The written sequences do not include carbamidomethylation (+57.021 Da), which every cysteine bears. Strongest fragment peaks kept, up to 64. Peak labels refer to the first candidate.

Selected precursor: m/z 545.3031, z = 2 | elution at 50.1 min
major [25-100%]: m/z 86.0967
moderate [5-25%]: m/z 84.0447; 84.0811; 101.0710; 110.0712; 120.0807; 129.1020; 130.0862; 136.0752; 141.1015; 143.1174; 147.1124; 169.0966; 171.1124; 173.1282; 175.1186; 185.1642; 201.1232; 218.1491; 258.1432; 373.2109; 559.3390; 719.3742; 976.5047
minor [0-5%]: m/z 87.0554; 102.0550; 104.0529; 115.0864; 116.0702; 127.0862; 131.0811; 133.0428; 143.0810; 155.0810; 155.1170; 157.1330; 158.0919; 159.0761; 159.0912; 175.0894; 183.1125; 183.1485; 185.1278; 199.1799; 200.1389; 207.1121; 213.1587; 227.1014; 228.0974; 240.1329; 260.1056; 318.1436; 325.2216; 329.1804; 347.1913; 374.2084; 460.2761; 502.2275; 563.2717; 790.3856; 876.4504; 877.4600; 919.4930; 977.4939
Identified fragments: {"y1 +K": 147.1124, "y2 +A": 218.1491, "y3 +E": 347.1913, "y4 +L": 460.2761, "y5 +V": 559.3390, "y6 +C": 719.3742, "y8 +SI": 919.4930, "y9 +G": 976.5047, "b2 +LG": 171.1124, "b3 +S": 258.1432, "y1-H2O": 129.1020, "y1-NH3": 130.0862, "y2-H2O": 200.1389, "y2-NH3": 201.1232, "y3-H2O": 329.1804, "b3-H2O": 240.1329, "a2": 143.1174, "int. VL-CO": 185.1642, "int. VL": 213.1587, "int. CV": 260.1056, "int. CVLE": 502.2275, "immonium E-H2O": 84.0447, "immonium K-NH3": 84.0811, "immonium L/I": 86.0967, "immonium E": 102.0550, "immonium C(cam)": 133.0428}
Hits: {"LGSICVLEAK": "99%"}
Modified residues: only the fixed ones
Elemental formula: C47H84N12O15S
Theoretical neutral mass: 1088.5900 Da
Explained intensity: 61%
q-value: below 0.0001
Source protein: WIBG Mago-binding domain-containing protein (PANT1444_LOCUS10309, A0A7S0HL36)
Residues: 144-153
Protein's organism: Phaeocystis antarctica
Residues the ladder does not order: none

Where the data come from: The sample is from Phaeocystis antarctica. Proteolysis was carried out with trypsin. Measurements were performed with Q Exactive as the instrument.